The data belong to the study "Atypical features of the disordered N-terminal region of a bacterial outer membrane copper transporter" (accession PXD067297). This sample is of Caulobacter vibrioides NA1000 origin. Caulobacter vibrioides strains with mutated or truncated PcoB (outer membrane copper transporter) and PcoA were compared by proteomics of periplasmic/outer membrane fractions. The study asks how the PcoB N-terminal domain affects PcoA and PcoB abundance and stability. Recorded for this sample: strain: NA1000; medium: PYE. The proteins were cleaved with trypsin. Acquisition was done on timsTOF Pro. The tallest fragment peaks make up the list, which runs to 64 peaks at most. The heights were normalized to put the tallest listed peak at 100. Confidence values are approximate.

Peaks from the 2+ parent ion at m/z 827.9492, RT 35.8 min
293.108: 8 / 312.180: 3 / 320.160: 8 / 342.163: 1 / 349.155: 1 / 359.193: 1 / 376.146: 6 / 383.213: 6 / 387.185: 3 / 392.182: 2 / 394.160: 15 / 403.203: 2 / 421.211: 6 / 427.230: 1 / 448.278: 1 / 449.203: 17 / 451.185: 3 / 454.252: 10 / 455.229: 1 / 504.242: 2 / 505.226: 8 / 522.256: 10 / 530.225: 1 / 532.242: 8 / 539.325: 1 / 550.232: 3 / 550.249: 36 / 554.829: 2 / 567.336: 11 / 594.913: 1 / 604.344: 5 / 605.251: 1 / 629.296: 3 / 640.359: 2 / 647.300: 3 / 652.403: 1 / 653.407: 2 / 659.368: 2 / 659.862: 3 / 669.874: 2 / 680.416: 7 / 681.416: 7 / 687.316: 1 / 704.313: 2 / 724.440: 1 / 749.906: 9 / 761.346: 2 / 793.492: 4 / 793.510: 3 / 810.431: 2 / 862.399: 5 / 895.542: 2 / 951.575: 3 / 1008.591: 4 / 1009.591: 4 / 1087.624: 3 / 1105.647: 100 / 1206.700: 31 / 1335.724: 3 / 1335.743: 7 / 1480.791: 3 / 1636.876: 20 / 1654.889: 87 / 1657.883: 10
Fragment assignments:
312.180  y2
383.213  y3
454.252  y4
567.336  y5
680.416  y6
793.510  y7
951.575  y9
1008.591  y10
1105.647  y11
1206.700  y12
1335.743  y13
749.906  y14++
320.160  b3
449.203  b4
550.249  b5
647.300  b6
704.313  b7
761.346  b8
862.399  b9
1480.791  b15
1087.624  y11-H2O
659.368  y13-H2O++
659.862  y13-NH3++
532.242  b5-H2O
629.296  b6-H2O
421.211  a4
522.256  a5
1654.889  p
392.182  internal-VYE
394.160  internal-YET
1009.591  y10 isotope
Suggested sequence: GVYETPGGTILLAAHR 99%
Chemical formula: C74H119N21O22
Error: -0.0 ppm
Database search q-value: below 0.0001
Order not fixed by the main ion series: G1-V2